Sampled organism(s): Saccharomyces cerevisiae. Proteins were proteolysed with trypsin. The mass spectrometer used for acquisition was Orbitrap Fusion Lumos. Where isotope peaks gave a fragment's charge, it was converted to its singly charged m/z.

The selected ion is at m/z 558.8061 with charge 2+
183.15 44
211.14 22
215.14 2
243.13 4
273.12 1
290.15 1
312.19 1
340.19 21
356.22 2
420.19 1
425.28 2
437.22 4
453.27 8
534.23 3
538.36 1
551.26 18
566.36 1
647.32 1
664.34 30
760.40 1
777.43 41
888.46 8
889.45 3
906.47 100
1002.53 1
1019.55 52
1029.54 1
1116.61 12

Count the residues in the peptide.
9 residues.

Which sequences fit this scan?
- PLELLNFDR (firm, 99%)

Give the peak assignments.
906.47 is y7 | 1019.55 is y8 | 183.15 is a2 | 777.43 is y6 | 664.34 is y5 | 211.14 is b2 | 340.19 is b3 | 551.26 is y4 | 1116.61 is parent | 888.46 is y7-H2O | 453.27 is b4 | 243.13 is internal LE | 437.22 is y3 | 534.23 is y4-NH3 | 889.45 is y7-NH3 | 425.28 is a4 | 215.14 is internal LE-CO | 356.22 is internal LEL | 538.36 is a5 | 647.32 is y5-NH3 | 290.15 is y2 | 420.19 is y3-NH3 | 312.19 is a3 | 760.40 is y6-NH3 | 1002.53 is y8-NH3 | 273.12 is y2-NH3 | 566.36 is b5

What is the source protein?
ARF guanine-nucleotide exchange factor 2 (GEA2, P39993), residues 799 to 807.

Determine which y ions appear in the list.
y2, y3, y4, y5, y6, y7 and y8.

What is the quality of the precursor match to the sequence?
The expected m/z is 558.8060, making the error +0.1 ppm.